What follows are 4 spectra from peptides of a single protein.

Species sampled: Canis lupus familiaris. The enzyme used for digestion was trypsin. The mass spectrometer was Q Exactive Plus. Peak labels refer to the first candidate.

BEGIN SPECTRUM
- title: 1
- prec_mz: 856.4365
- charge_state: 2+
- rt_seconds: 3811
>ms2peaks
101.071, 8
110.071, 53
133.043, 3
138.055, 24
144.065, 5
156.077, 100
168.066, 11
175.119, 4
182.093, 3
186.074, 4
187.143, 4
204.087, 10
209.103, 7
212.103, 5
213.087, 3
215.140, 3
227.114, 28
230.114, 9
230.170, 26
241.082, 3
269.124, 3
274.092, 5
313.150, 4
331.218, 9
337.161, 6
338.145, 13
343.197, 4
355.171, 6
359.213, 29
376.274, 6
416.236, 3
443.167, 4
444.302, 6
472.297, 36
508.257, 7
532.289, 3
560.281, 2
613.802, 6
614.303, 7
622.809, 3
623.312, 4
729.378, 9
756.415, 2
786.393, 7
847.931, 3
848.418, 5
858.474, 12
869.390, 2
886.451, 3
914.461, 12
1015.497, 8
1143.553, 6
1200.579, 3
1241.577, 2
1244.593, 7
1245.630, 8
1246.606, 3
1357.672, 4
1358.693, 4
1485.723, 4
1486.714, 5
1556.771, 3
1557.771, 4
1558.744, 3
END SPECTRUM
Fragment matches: 101.07 (imm(Q)), 110.07 (imm(H)), 133.04 (imm(C(cam))), 156.08 (y1), 187.14 (int(TI-CO)), 209.10 (y2-H2O), 212.10 (int(QT-H2O)), 215.14 (int(TI)), 227.11 (y2), 230.11 (int(QT)), 230.17 (tag ion), 331.22 (a1), 337.16 (y3-H2O), 338.15 (y3-NH3), 343.20 (int(QTI)), 355.17 (y3), 359.21 (b1), 443.17 (int(PC(cam)GQ)), 444.30 (a2), 472.30 (b2), 729.38 (b4), 786.39 (b5), 847.93 (precursor-NH3²⁺), 914.46 (b6), 1015.50 (b7), 1143.55 (b8), 1244.59 (b9), 1357.67 (b10), 1556.77 (b12), 1557.77 (b12 isotope)
Assignment: (tmt)-ELPC(cam)GQTQTIQAH
Assignment confidence: 0.99
Also possible: none close

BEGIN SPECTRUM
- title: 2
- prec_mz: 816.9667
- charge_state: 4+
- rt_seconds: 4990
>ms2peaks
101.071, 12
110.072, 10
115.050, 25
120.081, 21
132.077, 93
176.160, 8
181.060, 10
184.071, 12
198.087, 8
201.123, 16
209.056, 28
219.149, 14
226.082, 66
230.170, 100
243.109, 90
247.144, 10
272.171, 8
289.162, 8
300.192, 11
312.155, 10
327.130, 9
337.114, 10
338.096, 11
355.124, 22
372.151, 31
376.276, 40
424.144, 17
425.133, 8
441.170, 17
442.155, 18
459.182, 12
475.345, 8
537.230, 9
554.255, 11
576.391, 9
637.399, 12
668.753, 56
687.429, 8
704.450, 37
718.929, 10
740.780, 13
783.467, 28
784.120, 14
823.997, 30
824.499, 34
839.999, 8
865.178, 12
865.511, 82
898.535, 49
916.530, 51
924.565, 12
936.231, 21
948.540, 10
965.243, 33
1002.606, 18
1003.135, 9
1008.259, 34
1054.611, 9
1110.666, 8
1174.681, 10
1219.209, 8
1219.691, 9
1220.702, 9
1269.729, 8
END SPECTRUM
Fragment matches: 101.07 (imm(Q)), 120.08 (imm(F)), 201.12 (int(SL)), 219.15 (int(VF-CO)), 226.08 (b2-NH3), 230.17 (tag ion), 243.11 (b2), 247.14 (int(VF)), 300.19 (int(SLV)), 355.12 (b3-NH3), 372.15 (b3), 376.28 (y1), 441.17 (b4-H2O), 442.16 (b4-NH3), 459.18 (b4), 475.35 (y2), 554.26 (b5-H2O), 576.39 (y3), 637.40 (y7²⁺), 668.75 (y11³⁺), 687.43 (y4-NH3), 704.45 (y4), 718.93 (y8²⁺), 740.78 (y13³⁺), 783.47 (y14³⁺), 824.00 (y10²⁺), 824.50 (y10²⁺ isotope), 865.51 (y16³⁺), 898.54 (y17³⁺), 916.53 (y6), 936.23 (y18³⁺), 965.24 (y19³⁺), 1008.26 (y20³⁺), 1110.67 (y13²⁺), 1174.68 (y14²⁺)
Assignment: NQESLVFVQTDK(tmt)PIYK(tmt)PDQTVK(tmt)
Assignment confidence: 0.99
Also possible: none close

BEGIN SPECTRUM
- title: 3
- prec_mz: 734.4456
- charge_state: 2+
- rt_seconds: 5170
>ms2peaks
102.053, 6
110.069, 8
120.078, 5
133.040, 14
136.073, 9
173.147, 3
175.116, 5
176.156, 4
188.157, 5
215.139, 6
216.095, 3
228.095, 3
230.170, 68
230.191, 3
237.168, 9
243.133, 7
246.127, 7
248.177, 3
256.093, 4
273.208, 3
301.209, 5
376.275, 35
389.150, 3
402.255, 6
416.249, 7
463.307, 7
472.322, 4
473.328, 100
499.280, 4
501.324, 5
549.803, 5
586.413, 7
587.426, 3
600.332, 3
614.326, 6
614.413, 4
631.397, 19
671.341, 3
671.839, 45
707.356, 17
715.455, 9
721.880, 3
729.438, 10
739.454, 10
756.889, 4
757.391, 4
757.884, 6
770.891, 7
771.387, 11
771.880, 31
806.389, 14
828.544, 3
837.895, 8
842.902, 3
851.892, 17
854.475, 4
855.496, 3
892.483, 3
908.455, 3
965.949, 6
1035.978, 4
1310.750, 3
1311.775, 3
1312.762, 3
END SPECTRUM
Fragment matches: 136.07 (imm(Y)), 230.17 (tag ion), 273.21 (a1), 301.21 (b1), 376.28 (y1), 402.26 (b2), 463.31 (y2), 473.33 (a3), 501.32 (b3), 586.41 (a4), 614.41 (b4), 729.44 (b5), 739.45 (y4), 854.48 (y5), 892.48 (b6)
Assignment: (tmt)-ATVLN(deam)YLSK(tmt)
Assignment confidence: 0.99
Also possible: none close

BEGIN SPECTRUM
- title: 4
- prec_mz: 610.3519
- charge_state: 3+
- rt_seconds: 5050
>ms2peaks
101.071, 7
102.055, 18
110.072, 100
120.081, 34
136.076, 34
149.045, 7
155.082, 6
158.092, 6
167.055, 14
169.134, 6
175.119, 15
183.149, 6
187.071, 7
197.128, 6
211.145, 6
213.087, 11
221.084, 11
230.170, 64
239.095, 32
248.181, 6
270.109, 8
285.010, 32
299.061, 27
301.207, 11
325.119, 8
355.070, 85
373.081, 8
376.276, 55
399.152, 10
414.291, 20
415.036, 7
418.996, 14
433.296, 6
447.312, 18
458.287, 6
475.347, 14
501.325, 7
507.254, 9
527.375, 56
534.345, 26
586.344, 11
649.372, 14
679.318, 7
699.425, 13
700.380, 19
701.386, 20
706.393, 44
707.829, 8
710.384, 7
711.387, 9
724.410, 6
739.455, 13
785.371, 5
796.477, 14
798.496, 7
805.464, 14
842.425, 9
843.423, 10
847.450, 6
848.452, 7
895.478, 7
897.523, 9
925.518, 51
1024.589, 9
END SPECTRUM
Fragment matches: 102.06 (imm(E)), 230.17 (tag ion), 270.11 (int(PDG)), 301.21 (b1), 376.28 (y1), 399.15 (int(PDGE)), 414.29 (b2), 447.31 (y2), 527.38 (b3), 534.35 (y3), 649.37 (y4), 706.39 (y5), 739.46 (b5), 796.48 (b6), 805.46 (y6), 897.52 (a7), 925.52 (b7), 1024.59 (b8)
Assignment: (tmt)-AILPDGEVVGDSAK(tmt)
Assignment confidence: 0.99
Also possible: none close

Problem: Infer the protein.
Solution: Alpha-2-macroglobulin (A2M, A0A8C0PDB0).

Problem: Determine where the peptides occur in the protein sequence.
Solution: NQESLVFVQTDKPIYKPDQTVK (124-145), ELPCGQTQTIQAH (467-479), AILPDGEVVGDSAK (544-557), ATVLNYLSK (815-823).

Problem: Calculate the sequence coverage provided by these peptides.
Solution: 58 of 1475 residues (4%).